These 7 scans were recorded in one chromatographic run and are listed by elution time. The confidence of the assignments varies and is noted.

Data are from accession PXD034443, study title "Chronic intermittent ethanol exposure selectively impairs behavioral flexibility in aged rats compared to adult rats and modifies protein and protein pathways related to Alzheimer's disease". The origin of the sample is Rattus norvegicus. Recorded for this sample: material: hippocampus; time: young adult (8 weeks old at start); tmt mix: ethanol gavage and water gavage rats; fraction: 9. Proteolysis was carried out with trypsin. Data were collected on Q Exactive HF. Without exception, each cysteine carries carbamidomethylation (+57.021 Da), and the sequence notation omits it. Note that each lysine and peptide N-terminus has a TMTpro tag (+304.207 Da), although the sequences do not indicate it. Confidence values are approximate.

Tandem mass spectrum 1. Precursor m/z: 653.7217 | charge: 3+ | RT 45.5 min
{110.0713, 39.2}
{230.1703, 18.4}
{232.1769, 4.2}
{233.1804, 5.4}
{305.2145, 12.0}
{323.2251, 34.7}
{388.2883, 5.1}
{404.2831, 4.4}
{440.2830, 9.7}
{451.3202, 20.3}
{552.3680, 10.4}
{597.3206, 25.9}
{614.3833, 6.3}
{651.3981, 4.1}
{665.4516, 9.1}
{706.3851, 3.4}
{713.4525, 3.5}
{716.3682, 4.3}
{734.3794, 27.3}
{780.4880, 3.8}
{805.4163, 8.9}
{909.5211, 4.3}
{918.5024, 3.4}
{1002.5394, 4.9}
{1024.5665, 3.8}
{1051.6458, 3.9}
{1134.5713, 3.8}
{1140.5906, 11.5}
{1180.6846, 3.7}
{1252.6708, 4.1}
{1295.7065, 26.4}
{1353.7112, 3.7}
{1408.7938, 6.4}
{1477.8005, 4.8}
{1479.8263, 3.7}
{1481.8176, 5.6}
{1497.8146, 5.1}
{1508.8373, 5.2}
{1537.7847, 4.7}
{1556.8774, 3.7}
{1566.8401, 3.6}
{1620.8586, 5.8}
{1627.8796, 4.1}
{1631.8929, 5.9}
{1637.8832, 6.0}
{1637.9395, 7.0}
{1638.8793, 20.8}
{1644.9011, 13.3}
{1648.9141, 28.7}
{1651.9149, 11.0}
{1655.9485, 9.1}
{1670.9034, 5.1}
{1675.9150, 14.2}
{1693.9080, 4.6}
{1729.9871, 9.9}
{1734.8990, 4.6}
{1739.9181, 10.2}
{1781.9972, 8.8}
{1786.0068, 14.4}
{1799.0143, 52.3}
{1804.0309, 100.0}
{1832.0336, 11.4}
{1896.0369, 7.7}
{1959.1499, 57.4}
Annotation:
451.3202 → y(1)
651.3981 → y(3)
1051.6458 → b(3)
1180.6846 → b(4)
1508.8373 → b(7)
1959.1499 → p
305.2145 → tag ion
Suggested sequence: QWKEQAEK, 0.60 / something else, 0.40

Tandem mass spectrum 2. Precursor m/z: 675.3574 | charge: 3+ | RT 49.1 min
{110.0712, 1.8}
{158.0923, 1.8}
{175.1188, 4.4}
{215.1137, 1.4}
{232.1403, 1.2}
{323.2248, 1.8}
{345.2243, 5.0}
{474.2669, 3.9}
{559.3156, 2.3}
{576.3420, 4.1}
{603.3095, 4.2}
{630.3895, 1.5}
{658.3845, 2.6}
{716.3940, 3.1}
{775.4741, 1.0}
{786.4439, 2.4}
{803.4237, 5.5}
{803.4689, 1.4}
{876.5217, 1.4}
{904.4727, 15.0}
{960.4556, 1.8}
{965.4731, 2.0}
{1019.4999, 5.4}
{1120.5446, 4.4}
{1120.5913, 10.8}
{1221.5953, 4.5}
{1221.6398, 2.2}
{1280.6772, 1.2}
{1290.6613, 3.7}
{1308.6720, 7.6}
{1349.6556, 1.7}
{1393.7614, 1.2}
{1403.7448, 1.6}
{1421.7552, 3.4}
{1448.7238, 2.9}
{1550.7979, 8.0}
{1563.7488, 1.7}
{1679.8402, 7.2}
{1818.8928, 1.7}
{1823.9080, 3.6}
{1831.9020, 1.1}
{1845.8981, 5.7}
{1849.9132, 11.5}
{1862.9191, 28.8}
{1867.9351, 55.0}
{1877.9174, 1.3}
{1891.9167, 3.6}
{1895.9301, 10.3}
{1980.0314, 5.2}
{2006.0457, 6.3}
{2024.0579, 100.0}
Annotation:
175.1188 → y(1)
232.1403 → y(2)
345.2243 → y(3)
474.2669 → y(4)
603.3095 → y(5)
716.3940 → y(6)
803.4237 → y(7)
904.4727 → y(8)
1019.4999 → y(9)
1120.5446 → y(10)
1221.5953 → y(11)
1349.6556 → y(12)
1448.7238 → y(13)
1563.7488 → y(14)
576.3420 → b(2)
803.4689 → b(4)
1120.5913 → b(7)
1221.6398 → b(8)
1308.6720 → b(9)
1421.7552 → b(10)
1550.7979 → b(11)
1679.8402 → b(12)
158.0923 → y(1)-NH3
215.1137 → y(2)-NH3
559.3156 → b(2)-NH3
658.3845 → b(3)-NH3
786.4439 → b(4)-NH3
1290.6613 → b(9)-H2O
1403.7448 → b(10)-H2O
775.4741 → a(4)
1280.6772 → a(9)
1393.7614 → a(10)
2024.0579 → p
Suggested sequence: RDVQTTDTSIEELGR, 0.99
Modified residues: only the fixed ones; Share of listed intensity explained: 61%

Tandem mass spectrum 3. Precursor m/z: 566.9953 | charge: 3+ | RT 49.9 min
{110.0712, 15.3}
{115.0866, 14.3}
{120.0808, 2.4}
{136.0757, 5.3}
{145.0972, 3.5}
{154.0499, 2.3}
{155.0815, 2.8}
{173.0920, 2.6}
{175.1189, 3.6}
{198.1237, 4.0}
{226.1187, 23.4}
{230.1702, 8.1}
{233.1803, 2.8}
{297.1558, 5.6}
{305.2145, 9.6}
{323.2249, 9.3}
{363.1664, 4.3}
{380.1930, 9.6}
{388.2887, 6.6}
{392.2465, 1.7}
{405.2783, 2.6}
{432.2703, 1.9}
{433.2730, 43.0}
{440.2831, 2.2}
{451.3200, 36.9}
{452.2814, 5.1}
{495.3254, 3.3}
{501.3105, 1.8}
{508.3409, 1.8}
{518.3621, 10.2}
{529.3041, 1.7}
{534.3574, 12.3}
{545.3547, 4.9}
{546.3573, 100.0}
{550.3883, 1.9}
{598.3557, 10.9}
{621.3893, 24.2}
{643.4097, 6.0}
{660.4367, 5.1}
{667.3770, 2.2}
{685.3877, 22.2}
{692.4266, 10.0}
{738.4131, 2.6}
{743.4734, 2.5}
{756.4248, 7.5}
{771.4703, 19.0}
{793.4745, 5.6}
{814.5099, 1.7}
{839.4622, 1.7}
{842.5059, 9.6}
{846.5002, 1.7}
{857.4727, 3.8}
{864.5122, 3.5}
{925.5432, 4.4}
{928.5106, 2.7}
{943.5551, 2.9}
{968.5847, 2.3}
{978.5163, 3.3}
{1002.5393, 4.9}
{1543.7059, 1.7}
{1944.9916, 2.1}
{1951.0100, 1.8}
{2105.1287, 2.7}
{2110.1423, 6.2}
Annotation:
451.3200 → y(1)
598.3557 → y(2)
685.3877 → y(3)
756.4248 → y(4)
857.4727 → y(5)
928.5106 → y(6)
433.2730 → b(1)
546.3573 → b(2)
643.4097 → b(3)
771.4703 → b(4)
842.5059 → b(5)
943.5551 → b(6)
534.3574 → y(2)-CH4SO
621.3893 → y(3)-CH4SO
667.3770 → y(3)-H2O
692.4266 → y(4)-CH4SO
738.4131 → y(4)-H2O
793.4745 → y(5)-CH4SO
839.4622 → y(5)-H2O
864.5122 → y(6)-CH4SO
925.5432 → b(6)-H2O
405.2783 → a(1)
518.3621 → a(2)
743.4734 → a(4)
814.5099 → a(5)
145.0972 → internal-AT-CO
155.0815 → internal-AT-H2O
173.0920 → internal-AT
198.1237 → internal-PQ-CO
226.1187 → internal-PQ
297.1558 → internal-PQA
305.2145 → tag ion
Suggested sequence: QIPQATASM[Oxidation]K, 0.99
Modified residues: oxidation on M9; Share of listed intensity explained: 74%

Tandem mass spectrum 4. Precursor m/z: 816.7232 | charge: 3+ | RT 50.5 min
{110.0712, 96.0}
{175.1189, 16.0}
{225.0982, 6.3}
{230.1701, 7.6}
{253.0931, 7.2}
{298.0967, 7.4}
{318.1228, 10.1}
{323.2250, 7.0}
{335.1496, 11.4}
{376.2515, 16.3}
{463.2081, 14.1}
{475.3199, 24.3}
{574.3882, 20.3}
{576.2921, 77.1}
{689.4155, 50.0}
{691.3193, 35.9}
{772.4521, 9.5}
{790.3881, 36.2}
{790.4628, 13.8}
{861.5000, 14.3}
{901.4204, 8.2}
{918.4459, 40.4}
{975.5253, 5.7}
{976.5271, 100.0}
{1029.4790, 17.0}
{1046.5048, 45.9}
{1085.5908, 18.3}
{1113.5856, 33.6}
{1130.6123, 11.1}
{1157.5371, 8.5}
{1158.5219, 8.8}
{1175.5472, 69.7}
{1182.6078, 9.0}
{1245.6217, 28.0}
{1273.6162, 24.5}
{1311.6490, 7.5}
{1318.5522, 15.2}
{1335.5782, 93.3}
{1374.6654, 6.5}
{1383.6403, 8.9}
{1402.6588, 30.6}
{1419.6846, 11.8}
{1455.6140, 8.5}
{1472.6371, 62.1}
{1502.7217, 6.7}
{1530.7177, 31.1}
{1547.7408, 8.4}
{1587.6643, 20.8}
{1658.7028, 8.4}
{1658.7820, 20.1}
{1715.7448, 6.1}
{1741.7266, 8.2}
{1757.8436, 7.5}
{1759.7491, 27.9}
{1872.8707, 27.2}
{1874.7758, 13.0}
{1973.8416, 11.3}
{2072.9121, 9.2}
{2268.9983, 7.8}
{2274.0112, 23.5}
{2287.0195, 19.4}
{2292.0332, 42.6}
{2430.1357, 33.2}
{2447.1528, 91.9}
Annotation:
175.1189 → y(1)
335.1496 → y(2)
463.2081 → y(3)
576.2921 → y(4)
691.3193 → y(5)
790.3881 → y(6)
918.4459 → y(7)
1046.5048 → y(8)
1175.5472 → y(9)
1335.5782 → y(10)
1472.6371 → y(11)
1587.6643 → y(12)
1658.7028 → y(13)
1759.7491 → y(14)
1874.7758 → y(15)
1973.8416 → y(16)
2072.9121 → y(17)
376.2515 → b(1)
475.3199 → b(2)
574.3882 → b(3)
689.4155 → b(4)
790.4628 → b(5)
861.5000 → b(6)
976.5271 → b(7)
1113.5856 → b(8)
1273.6162 → b(9)
1402.6588 → b(10)
1530.7177 → b(11)
1658.7820 → b(12)
1757.8436 → b(13)
1872.8707 → b(14)
318.1228 → y(2)-NH3
901.4204 → y(7)-NH3
1029.4790 → y(8)-NH3
1157.5371 → y(9)-H2O
1158.5219 → y(9)-NH3
1318.5522 → y(10)-NH3
1455.6140 → y(11)-NH3
1741.7266 → y(14)-H2O
772.4521 → b(5)-H2O
1085.5908 → a(8)
1245.6217 → a(9)
1374.6654 → a(10)
1502.7217 → a(11)
225.0982 → internal-DH-CO
253.0931 → internal-DH
298.0967 → internal-HC
110.0712 → imm H
Suggested sequence: AVVDTADHCEQQVDLQCR, 0.99
Modified residues: only the fixed ones; Share of listed intensity explained: 81%

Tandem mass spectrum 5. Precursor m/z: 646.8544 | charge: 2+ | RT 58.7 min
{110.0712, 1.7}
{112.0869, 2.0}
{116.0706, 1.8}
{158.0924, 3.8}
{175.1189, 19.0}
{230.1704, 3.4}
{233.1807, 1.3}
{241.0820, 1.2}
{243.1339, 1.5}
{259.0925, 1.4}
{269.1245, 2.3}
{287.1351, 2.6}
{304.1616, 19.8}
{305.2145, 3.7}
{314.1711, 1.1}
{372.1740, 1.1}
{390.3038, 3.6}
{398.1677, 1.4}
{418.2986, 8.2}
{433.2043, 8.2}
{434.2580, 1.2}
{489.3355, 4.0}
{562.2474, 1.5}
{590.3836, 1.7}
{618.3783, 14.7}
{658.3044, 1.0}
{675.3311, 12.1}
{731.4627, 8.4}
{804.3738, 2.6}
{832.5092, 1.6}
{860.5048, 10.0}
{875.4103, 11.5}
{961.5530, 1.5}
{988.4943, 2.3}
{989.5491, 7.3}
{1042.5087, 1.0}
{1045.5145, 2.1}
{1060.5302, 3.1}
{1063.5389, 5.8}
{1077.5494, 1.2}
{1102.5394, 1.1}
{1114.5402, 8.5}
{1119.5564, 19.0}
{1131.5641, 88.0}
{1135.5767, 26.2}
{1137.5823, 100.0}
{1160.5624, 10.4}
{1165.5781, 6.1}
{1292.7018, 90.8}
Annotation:
175.1189 → y(1)
304.1616 → y(2)
433.2043 → y(3)
562.2474 → y(4)
675.3311 → y(5)
804.3738 → y(6)
875.4103 → y(7)
418.2986 → b(1)
489.3355 → b(2)
618.3783 → b(3)
731.4627 → b(4)
860.5048 → b(5)
989.5491 → b(6)
158.0924 → y(1)-NH3
287.1351 → y(2)-NH3
658.3044 → y(5)-NH3
390.3038 → a(1)
590.3836 → a(3)
832.5092 → a(5)
961.5530 → a(6)
1292.7018 → p
314.1711 → internal-AEL
372.1740 → internal-ELE
112.0869 → imm R-NH3
305.2145 → tag ion
Suggested sequence: IAELEEER, 0.99
Modified residues: only the fixed ones; Share of listed intensity explained: 45%

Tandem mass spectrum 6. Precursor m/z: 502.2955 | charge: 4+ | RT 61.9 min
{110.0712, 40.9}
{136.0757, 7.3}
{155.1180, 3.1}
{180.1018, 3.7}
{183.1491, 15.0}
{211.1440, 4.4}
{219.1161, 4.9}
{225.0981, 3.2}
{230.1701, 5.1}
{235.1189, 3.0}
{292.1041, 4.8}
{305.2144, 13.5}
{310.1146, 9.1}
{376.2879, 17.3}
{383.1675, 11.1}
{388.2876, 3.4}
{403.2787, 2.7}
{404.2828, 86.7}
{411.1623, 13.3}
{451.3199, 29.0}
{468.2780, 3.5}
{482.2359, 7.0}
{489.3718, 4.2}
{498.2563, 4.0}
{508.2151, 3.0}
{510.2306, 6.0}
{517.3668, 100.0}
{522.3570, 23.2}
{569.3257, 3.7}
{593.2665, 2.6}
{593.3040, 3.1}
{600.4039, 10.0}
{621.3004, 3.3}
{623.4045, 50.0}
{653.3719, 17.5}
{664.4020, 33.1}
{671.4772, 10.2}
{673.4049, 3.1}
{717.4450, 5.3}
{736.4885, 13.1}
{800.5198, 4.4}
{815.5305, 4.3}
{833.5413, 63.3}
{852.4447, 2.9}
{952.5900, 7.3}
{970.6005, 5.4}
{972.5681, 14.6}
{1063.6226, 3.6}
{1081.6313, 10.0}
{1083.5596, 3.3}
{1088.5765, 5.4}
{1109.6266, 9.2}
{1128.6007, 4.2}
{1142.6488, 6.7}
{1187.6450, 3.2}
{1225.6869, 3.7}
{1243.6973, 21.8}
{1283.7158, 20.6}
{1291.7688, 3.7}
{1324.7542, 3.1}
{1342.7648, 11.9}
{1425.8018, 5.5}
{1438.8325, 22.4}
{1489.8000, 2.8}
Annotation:
451.3199 → y(1)
522.3570 → y(2)
623.4045 → y(3)
736.4885 → y(4)
833.5413 → y(5)
970.6005 → y(6)
1142.6488 → y(8)
1243.6973 → y(9)
1342.7648 → y(10)
1489.8000 → y(11)
404.2828 → b(1)
517.3668 → b(2)
664.4020 → b(3)
815.5305 → y(5)-H2O
952.5900 → y(6)-H2O
1225.6869 → y(9)-H2O
1324.7542 → y(10)-H2O
1425.8018 → y(11)-CH4SO
600.4039 → b(3)-CH4SO
800.5198 → b(5)-CH4SO
972.5681 → b(7)-CH4SO
1109.6266 → b(8)-CH4SO
376.2879 → a(1)
489.3718 → a(2)
183.1491 → internal-PI-CO
211.1440 → internal-PI
235.1189 → internal-HP
310.1146 → internal-GDH
411.1623 → internal-TGDH
110.0712 → imm H
305.2144 → tag ion
Suggested sequence: VIM[Oxidation]VTGDHPITAK, 0.99
Modified residues: oxidation on M3; Share of listed intensity explained: 76%

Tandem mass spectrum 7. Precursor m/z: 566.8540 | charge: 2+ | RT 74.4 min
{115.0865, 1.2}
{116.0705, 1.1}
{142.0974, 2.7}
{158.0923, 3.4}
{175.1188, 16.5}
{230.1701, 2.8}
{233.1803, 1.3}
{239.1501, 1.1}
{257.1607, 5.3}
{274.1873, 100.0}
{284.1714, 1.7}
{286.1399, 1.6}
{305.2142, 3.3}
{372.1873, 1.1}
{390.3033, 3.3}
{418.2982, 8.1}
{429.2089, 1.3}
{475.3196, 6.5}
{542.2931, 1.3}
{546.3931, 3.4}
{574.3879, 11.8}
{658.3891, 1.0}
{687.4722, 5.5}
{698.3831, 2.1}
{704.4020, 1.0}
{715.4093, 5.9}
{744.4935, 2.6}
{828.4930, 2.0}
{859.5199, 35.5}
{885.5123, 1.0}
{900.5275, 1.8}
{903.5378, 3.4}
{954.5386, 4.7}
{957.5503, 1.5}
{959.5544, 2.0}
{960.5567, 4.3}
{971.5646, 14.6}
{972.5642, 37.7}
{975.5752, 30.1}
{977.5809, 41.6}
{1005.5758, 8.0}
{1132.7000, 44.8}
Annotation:
175.1188 → y(1)
274.1873 → y(2)
658.3891 → y(6)
715.4093 → y(7)
418.2982 → b(1)
475.3196 → b(2)
574.3879 → b(3)
687.4722 → b(4)
744.4935 → b(5)
859.5199 → b(6)
158.0923 → y(1)-NH3
257.1607 → y(2)-NH3
372.1873 → y(3)-NH3
429.2089 → y(4)-NH3
542.2931 → y(5)-NH3
698.3831 → y(7)-NH3
390.3033 → a(1)
546.3931 → a(3)
1132.7000 → p
286.1399 → internal-LGD
305.2142 → tag ion
Suggested sequence: LGVLGDVR, 0.99
Modified residues: only the fixed ones; Share of listed intensity explained: 61%